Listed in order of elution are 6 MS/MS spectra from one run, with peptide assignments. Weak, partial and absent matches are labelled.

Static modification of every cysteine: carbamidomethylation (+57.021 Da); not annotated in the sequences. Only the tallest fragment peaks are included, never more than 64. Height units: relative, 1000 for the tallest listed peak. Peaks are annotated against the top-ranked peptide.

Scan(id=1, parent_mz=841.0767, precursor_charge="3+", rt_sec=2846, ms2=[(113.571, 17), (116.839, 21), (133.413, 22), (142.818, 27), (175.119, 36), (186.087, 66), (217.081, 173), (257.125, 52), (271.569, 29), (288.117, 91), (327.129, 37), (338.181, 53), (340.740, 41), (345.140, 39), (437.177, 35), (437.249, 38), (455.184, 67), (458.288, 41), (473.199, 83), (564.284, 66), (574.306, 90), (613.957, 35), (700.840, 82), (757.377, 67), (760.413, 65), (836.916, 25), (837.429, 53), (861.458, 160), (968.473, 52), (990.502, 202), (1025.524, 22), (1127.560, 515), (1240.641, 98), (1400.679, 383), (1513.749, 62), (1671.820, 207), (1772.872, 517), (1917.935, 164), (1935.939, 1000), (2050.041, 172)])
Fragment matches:
175.12  y1 +R
338.18  y2 +Y
437.25  y3 +V
574.31  y4 +H
760.41  y6 +SV
861.46  y7 +T
990.50  y8 +E
1127.56  y9 +H
564.28  y9++
1240.64  y10 +L
1400.68  y11 +C
700.84  y11++
1513.75  y12 +I
757.38  y12++
1671.82  y14 +GT
1772.87  y15 +T
1935.94  y16 +Y
968.47  y16++
217.08  b2 +TD
288.12  b3 +A
345.14  b4 +G
473.20  b5 +Q
1917.94  y16-H2O
327.13  b4-H2O
455.18  b5-H2O
186.09  internal-GQ
257.13  internal-AGQ
Call: TDAGQIYTGTICLHETSVHVYR
Probability correct: 0.99
PTMs: only the fixed ones
Calculated mass: 2520.2067 Da
Share of listed intensity explained: 89%

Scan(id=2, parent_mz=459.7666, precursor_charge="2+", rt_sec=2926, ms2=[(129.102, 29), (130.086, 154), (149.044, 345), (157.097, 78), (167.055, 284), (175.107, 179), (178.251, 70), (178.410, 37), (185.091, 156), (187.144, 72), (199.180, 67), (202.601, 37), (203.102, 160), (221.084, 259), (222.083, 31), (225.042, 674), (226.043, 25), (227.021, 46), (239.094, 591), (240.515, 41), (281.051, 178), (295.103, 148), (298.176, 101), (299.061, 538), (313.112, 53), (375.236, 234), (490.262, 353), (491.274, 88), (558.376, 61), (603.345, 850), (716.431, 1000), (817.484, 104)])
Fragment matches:
375.24  y3 +SIR
490.26  y4 +D
603.35  y5 +L
716.43  y6 +L
817.48  y7 +T
203.10  b2 +TT
185.09  b2-H2O
298.18  b3-H2O
175.11  a2
Call: TTLLDSIR
Probability correct: 0.99
PTMs: none
Calculated mass: 917.5182 Da
Share of listed intensity explained: 45%

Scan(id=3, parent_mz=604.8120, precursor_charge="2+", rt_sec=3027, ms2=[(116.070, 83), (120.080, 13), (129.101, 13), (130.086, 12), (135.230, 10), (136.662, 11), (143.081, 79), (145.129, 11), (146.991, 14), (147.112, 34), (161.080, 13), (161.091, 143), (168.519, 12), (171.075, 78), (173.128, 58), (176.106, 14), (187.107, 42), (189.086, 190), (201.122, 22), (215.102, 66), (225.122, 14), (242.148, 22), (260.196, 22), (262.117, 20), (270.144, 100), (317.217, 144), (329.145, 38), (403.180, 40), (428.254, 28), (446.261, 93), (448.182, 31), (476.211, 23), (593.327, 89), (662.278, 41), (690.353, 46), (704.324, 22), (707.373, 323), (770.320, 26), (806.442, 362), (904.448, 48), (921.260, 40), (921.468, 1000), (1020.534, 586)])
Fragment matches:
147.11  y1 +K
260.20  y2 +L
317.22  y3 +G
446.26  y4 +E
593.33  y5 +F
707.37  y6 +N
806.44  y7 +V
921.47  y8 +D
1020.53  y9 +V
189.09  b2 +ST
403.18  b4 +VD
129.10  y1-H2O
130.09  y1-NH3
428.25  y4-H2O
171.08  b2-H2O
270.14  b3-H2O
161.09  a2
173.13  internal-TV-CO
187.11  internal-VD-CO
201.12  internal-TV
215.10  internal-VD
262.12  internal-NF
329.15  internal-DVN
448.18  internal-NFEG
476.21  internal-DVNF
120.08  imm(F)
Call: STVDVNFEGLK
Probability correct: 0.99
PTMs: none
Calculated mass: 1207.6085 Da
Share of listed intensity explained: 88%

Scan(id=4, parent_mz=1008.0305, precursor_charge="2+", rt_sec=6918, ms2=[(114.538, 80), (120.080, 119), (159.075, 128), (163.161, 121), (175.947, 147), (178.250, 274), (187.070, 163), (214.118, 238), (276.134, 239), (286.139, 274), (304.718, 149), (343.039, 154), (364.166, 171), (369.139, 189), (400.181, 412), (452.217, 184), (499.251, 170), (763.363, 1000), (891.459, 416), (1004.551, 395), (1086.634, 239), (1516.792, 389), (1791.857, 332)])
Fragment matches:
763.36  y7
891.46  y8 +K
1004.55  y9 +L
1516.79  y14
187.07  b2 +DA
286.14  b3 +V
400.18  b4 +N
499.25  b5 +V
276.13  y2-H2O
159.08  a2
214.12  internal-VN
120.08  imm(F)
Call: DAVNVGDVQILKPGESVQF
Probability correct: 0.90
PTMs: none
Calculated mass: 2014.0371 Da
Share of listed intensity explained: 66%

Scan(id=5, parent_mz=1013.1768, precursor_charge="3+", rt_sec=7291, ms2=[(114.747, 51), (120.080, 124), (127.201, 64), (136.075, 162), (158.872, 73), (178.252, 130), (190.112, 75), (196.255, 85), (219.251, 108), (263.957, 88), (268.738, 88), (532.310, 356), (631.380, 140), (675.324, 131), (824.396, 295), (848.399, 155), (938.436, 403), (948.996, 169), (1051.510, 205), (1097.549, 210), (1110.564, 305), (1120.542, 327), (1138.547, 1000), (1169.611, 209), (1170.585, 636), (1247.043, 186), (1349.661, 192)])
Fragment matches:
532.31  y5
631.38  y6 +V
824.40  b6
938.44  b8 +GG
1051.51  b9 +L
1138.55  b10 +S
1120.54  b10-H2O
1110.56  a10
120.08  imm(F)
136.08  imm(Y)
Call: DRYEFIGGLSPLAGTTDDQADALVSALNK
Probability correct: 0.60

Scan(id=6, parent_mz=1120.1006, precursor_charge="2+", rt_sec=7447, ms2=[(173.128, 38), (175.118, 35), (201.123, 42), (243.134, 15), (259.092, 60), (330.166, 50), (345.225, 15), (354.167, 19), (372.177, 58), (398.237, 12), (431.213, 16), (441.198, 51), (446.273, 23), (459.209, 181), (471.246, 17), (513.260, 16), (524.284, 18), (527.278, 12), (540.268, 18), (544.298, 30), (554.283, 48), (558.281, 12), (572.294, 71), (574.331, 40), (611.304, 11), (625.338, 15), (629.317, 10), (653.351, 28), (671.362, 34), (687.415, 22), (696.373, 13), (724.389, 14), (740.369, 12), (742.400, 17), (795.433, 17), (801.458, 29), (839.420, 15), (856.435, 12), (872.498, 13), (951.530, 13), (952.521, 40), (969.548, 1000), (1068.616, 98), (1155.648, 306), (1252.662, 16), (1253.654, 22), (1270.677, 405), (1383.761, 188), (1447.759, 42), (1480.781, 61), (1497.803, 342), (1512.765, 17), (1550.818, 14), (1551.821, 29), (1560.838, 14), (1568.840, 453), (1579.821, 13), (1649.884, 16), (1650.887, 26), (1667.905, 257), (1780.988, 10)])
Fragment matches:
175.12  y1 +R
345.23  y3 +AV
446.27  y4 +T
574.33  y5 +Q
687.42  y6 +I
801.46  y7 +N
872.50  y8 +A
969.55  y9 +P
1068.62  y10 +V
1155.65  y11 +S
1383.76  y13 +LD
1497.80  y14 +N
1568.84  y15 +A
1667.91  y16 +V
1780.99  y17 +I
201.12  b2 +SI
330.17  b3 +E
459.21  b4 +E
572.29  b5 +I
671.36  b6 +V
742.40  b7 +A
856.44  b8 +N
952.52  y9-NH3
1253.65  y12-NH3
1480.78  y14-NH3
1550.82  y15-H2O
1551.82  y15-NH3
1649.88  y16-H2O
1650.89  y16-NH3
441.20  b4-H2O
554.28  b5-H2O
653.35  b6-H2O
724.39  b7-H2O
839.42  b8-NH3
173.13  a2
431.21  a4
544.30  a5
243.13  internal-IE
259.09  internal-EE
354.17  internal-IEE-H2O
372.18  internal-IEE
398.24  internal-IVAN
471.25  internal-EEIV
524.28  internal-PANIQ
Call: SIEEIVANLDSVPANIQTAVR
Probability correct: 0.99
PTMs: none
Calculated mass: 2238.1856 Da
Share of listed intensity explained: 86%

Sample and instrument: In terms of species, the sample is from Staphylococcus aureus. Digestion: trypsin. Data acquired on Orbitrap Fusion Lumos.